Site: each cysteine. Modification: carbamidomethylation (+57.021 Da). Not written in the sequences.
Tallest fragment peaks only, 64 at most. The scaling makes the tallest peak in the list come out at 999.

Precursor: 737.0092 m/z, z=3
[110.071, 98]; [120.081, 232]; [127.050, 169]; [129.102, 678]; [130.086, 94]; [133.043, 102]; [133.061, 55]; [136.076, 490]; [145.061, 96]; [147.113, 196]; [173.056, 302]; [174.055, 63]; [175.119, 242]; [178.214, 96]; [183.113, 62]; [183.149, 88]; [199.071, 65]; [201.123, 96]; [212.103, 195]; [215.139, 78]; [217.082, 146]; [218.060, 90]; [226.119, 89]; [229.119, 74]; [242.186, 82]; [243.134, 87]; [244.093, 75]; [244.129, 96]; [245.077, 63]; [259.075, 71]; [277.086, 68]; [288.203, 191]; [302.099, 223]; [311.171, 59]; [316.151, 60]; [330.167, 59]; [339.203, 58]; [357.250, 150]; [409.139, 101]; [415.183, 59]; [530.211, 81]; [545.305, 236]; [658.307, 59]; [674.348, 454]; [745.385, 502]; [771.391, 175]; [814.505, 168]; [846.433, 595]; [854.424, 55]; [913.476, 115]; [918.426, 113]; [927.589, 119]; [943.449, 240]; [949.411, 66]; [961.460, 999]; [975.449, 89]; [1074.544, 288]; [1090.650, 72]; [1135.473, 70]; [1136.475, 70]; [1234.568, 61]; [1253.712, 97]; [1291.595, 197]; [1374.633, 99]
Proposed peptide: GDELDKIM[Oxidation]GCIDTAEQEIR, probability 99%
Mods: oxidation on M8
Residues whose order the peaks leave open: G1-D2, Q16-E17
Peak labels:
* 961.460 = y8
* 846.433 = y7
* 745.385 = y6
* 674.348 = y5
* 173.056 = b2
* 1074.544 = y9
* 175.119 = y1
* 943.449 = y8-H2O
* 545.305 = y4
* 302.099 = b3
* 1291.595 = y11
* 288.203 = y2
* 771.391 = b7
* 217.082 = internal DT
* 918.426 = b8
* 133.043 = immonium C(cam)
* 1374.633 = y12-CH4SO
* 201.123 = internal LD-CO
* 145.061 = a2
* 244.129 = internal DK
* 218.060 = internal GC
* 975.449 = b9
* 243.134 = internal EL
* 242.186 = internal KI
* 530.211 = b5
* 215.139 = internal EL-CO
* 229.119 = internal LD
* 1136.475 = b10 M+1
* 1135.473 = b10
* 199.071 = internal DT-H2O
* 245.077 = internal DE
* 1234.568 = y10
* 658.307 = b6
* 415.183 = b4
* 330.167 = internal IDT
* 854.424 = b8-CH4SO

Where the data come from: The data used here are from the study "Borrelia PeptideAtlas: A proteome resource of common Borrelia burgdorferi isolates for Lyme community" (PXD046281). Sample origin: Borreliella burgdorferi. The sample: run type: fraction series; strain: B31-5A4; extract: total proteome, high pH reversed-phase fractionation; fraction: fraction 10.